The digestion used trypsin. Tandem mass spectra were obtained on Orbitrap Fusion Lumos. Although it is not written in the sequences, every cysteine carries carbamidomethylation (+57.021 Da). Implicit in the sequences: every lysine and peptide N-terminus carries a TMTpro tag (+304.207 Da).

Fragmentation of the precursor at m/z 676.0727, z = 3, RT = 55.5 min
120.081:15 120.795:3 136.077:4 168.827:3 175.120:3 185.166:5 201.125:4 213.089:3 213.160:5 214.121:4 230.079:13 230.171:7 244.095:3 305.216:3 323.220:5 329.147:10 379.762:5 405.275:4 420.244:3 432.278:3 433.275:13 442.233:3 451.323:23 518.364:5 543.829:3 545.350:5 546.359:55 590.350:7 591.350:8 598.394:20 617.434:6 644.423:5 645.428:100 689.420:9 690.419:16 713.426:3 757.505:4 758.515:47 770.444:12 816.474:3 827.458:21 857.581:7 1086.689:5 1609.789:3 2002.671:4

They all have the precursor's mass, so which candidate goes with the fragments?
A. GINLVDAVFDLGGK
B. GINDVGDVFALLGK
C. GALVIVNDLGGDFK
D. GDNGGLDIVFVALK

GALVIVNDLGGDFK, labeled C. b and y ions with a match: 1 for A, 1 for B, 10 for C and 1 for D.

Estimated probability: 0.90
Ion assignments:
120.08 → imm. F
185.17 → int LV-CO
213.16 → int LV
214.12 → int VN
230.08 → int ND
305.22 → cleaved tag
329.15 → int VND
405.28 → a2
433.28 → b2
442.23 → int IVND
451.32 → y1
518.36 → a3
546.36 → b3
598.39 → y2
617.43 → a4
645.43 → b4
713.43 → y3
758.52 → b5
770.44 → y4
827.46 → y5
857.58 → b6